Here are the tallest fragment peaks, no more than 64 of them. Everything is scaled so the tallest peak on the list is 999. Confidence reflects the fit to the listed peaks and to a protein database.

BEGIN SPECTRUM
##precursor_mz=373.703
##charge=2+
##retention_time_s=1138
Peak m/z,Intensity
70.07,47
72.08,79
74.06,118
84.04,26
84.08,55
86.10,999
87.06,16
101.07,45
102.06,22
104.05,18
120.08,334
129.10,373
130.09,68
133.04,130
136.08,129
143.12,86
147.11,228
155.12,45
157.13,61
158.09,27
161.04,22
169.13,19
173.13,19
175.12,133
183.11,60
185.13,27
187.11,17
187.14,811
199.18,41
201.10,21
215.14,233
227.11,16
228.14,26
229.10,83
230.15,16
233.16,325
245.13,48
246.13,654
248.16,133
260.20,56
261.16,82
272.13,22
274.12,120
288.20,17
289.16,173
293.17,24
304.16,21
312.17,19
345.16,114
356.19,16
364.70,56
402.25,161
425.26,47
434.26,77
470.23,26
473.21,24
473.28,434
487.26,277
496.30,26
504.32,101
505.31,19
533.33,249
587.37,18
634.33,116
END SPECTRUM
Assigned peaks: Imm-L/I at 86.10 | a1 at 133.04 | y1-NH3 at 158.09 | y1 at 175.12 | internal IGG at 228.14 | a2 at 246.13 | y3-NH3 at 272.13 | b2 at 274.12 | y3 at 289.16 | b3 at 345.16 | parent-H2O++ at 364.70 | y4 at 402.25 | y5 at 473.28
Call: C(cam)LAIGGR
Chance of being right: 95%
PTMs: carbamidomethylation on C1 | Monoisotopic mass: 745.3905 Da | Matched intensity: 39% | Bonds covered: 4 of 6 | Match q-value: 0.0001 | Source protein: Fatty acid synthase (PSYICH_LOCUS15116, A0A9P0DBQ1) | Protein positions: 1650-1656

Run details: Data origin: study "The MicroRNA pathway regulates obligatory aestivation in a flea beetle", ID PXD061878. The analysed material came from Psylliodes chrysocephalus. Recorded for this sample: material: whole body, adult females (pool of 4). Proteolytic enzyme: trypsin. The instrument was Q Exactive, and the fragmentation method was HCD.